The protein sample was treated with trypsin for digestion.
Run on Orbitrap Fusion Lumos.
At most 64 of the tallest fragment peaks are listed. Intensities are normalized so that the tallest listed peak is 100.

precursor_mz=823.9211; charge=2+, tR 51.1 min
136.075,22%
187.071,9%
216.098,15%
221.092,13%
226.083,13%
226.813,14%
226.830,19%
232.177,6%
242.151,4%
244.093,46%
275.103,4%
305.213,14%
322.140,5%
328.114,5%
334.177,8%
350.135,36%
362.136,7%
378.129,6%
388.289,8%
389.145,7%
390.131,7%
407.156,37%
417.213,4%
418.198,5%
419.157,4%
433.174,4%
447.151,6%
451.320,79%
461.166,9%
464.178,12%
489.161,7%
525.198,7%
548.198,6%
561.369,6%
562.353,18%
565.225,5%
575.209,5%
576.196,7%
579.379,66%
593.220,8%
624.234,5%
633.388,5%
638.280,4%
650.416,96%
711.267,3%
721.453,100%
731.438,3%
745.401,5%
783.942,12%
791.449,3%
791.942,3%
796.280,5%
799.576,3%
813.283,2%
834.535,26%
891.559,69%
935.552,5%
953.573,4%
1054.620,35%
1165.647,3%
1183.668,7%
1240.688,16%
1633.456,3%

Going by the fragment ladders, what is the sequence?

Precursor (2+) at m/z 823.9211: neutral mass 1645.828 Da.

y ions in order from the C-terminus, measured from water plus a proton (19.018):
y1 451.320: +432.302 = K(+304.21)
y2 579.379: +128.059 = Q
y3 650.416: +71.037 = A
y4 721.453: +71.037 = A
y5 834.535: +113.082 = L/I
y6 891.559: +57.024 = G
y7 1054.620: +163.061 = Y
y8 1183.668: +129.048 = E
y9 1240.688: +57.020 = G
MH+ exceeds the last y ion by 406.15, corresponding to residues left unassigned

b ladder (N-terminus first), start = proton (1.007):
b2 244.093: +243.086 = a gap that may be D + Q, or E + N, or G + W (this step gives no order)
b3 407.156: +163.063 = Y
b4 464.178: +57.022 = G
b5 593.220: +129.042 = E

From these steps alone: {243.086}YGEYGLAAQK(+304.21). Read L as L or I.

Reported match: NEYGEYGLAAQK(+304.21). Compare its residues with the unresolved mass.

- NE: calculated 243.086, observed 243.086
Calculated mass 1645.827 Da; observed 1645.828 Da.

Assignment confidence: 99%
Labelled peaks: y1 = 451.32 | y2 = 579.38 | y3 = 650.42 | y4 = 721.45 | y5 = 834.54 | y6 = 891.56 | y7 = 1054.62 | y8 = 1183.67 | y9 = 1240.69 | b2 = 244.09 | b3 = 407.16 | b4 = 464.18 | b5 = 593.22 | y2-H2O = 561.37 | y2-NH3 = 562.35 | y3-NH3 = 633.39 | y8-H2O = 1165.65 | b2-H2O = 226.08 | b3-H2O = 389.15 | b3-NH3 = 390.13 | b4-NH3 = 447.15 | b5-H2O = 575.21 | b5-NH3 = 576.20 | b7-NH3 = 796.28 | a2 = 216.10 | a5 = 565.23 | GE internal = 187.07 | YG internal = 221.09 | GLA internal = 242.15 | YGL internal = 334.18 | EYG internal = 350.14 | Imm-Y = 136.08 | tag ion = 305.21